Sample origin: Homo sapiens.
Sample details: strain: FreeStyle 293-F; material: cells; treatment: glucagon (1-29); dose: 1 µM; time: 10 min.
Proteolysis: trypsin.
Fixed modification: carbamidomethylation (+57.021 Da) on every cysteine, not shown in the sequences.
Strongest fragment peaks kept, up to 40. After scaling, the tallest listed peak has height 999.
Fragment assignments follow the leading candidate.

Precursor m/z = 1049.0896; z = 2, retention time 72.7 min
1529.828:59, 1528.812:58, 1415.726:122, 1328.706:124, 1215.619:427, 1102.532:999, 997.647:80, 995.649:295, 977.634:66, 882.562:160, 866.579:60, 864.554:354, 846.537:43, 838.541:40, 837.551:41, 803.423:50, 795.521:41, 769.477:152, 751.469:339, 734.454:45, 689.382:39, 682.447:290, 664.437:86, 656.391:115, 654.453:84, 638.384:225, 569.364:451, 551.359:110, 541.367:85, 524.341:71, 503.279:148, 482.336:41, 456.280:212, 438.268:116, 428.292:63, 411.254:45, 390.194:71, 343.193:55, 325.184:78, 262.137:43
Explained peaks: 1102.53: y(10), 569.36: b(6), 1215.62: y(11), 864.55: b(9)-H2O, 751.47: b(8)-H2O, 995.65: b(10), 682.45: b(7), 456.28: b(5), 882.56: b(9), 769.48: b(8), 503.28: y(4), 1328.71: y(12), 1415.73: y(13), 438.27: b(5)-H2O, 551.36: b(6)-H2O, 664.44: b(7)-H2O, 541.37: a(6), 654.45: a(7), 390.19: y(3), 977.63: b(10)-H2O, 1529.83: y(14) M+1, 1528.81: y(14), 343.19: internal SALA, 803.42: y(7), 262.14: y(2), 689.38: y(6)
Possible sequences:
* LSALALLSLLPSDNSVIQDK: high, 98%
Molecular formula: C93H161N23O31
Precursor error: -3.9 ppm
Matched intensity: 84%
Bonds covered: 11 of 19
Organism: Homo sapiens
Neutral mass: 2096.165 Da
Order not shown by the fragments: L1-A5, P11-D13, S15-V16, D19-K20